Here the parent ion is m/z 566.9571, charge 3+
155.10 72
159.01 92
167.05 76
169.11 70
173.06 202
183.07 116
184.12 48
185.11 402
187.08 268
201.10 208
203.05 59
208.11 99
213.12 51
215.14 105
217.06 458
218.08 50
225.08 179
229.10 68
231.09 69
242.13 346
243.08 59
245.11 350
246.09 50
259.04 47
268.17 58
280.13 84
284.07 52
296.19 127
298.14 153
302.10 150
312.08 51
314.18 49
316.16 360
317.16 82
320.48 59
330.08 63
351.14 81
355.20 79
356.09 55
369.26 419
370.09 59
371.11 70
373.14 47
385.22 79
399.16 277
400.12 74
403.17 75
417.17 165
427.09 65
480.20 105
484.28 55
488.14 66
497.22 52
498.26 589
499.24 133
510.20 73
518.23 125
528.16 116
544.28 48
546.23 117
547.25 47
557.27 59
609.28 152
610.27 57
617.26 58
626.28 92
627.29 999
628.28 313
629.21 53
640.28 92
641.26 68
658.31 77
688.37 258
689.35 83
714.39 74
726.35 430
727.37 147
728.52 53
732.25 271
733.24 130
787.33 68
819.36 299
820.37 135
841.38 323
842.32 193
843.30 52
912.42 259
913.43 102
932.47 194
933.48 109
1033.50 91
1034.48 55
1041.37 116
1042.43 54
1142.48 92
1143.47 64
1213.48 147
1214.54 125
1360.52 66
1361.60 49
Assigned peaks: y1-18 (167.05), y1 (185.11), b2-17 (225.08), b2 (242.13), y2-18 (280.13), y2 (298.14), y5^2+ (314.18), y3-18 (351.14), y3 (369.26), y3 13C (370.09), b7-18^2+ (385.22), y4-18 (480.20), y4 (498.26), y4 13C (499.24), b5 (557.27), y5-18 (609.28), y5 (627.29), y5 13C (628.28), b6-18 (640.28), b6 (658.31), y6 (726.35), y6 13C (727.37), b7 (787.33), y7 (841.38), y7 13C (842.32), y8 (912.42), y8 13C (913.43), y9 (1041.37), y9 13C (1042.43), y10 (1142.48), y10 13C (1143.47), y11 (1213.48), y11 13C (1214.54)
Best candidate: LQPFATEADVEEALR(+10.01)
Match confidence: secure
Monoisotopic mass: 1697.8500 Da | Organism: Homo sapiens | Precursor neutral mass: 1697.849 Da | Order not shown by the fragments: L1-Q2, P3-F4

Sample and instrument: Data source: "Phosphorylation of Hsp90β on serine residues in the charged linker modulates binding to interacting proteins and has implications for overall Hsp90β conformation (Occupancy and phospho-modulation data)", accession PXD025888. The specimen is from Homo sapiens. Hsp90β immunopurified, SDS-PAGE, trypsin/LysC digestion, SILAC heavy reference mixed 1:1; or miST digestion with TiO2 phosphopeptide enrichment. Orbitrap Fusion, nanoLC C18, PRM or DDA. The measurements were made on Orbitrap Fusion. Fragment m/z values are accurate only to about 0.5.